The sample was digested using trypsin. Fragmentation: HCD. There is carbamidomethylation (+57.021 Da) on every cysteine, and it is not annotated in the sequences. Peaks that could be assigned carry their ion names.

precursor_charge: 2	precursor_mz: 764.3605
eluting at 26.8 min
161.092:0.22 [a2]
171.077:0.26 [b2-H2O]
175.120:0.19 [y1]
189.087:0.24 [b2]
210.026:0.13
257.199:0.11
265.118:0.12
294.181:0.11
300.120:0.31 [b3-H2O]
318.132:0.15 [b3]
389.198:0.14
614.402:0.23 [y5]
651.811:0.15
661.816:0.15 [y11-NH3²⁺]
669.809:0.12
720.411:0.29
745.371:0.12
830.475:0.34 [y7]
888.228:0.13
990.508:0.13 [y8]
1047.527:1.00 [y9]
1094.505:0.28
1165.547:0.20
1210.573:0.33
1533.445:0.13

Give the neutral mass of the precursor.
From (m/z − 1.00728) × 2 we get 1526.706 Da.

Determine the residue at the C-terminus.
Arginine (R)

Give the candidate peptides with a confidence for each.
TSEYGCTDVNILR
Probability correct: 99%

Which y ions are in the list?
y1, y5, y7, y8 and y9.